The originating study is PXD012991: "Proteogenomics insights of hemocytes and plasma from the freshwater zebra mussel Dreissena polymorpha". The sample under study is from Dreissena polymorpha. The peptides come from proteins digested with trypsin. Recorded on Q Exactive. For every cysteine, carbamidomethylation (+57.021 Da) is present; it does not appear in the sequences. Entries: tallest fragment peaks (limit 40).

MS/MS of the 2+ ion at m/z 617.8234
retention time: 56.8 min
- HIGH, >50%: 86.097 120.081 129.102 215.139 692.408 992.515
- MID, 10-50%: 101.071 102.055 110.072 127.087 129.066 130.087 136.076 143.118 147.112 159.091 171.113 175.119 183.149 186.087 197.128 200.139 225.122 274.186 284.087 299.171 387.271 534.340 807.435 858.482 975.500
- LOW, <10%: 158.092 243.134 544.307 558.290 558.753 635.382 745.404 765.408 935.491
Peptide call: EIGQDGTFLVR (99%)
Molecular formula: C54H87N15O18 | Cleavages seen: 9 of 10 | Organism: Dreissena polymorpha | Neutral mass: 1233.632 Da | Stretches of unproven order: E1-I2
Marked peaks:
86.10 → Imm-L/I
215.14 → a2
992.52 → y9
120.08 → Imm-F
692.41 → y6
807.44 → y7
175.12 → y1
225.12 → b2-H2O
186.09 → internal GQ
387.27 → y3
534.34 → y4
274.19 → y2
101.07 → Imm-Q
299.17 → internal IGQ
102.06 → a1
171.11 → internal IG
143.12 → internal IG-CO
635.38 → y5
243.13 → b2
935.49 → y8
158.09 → y1-NH3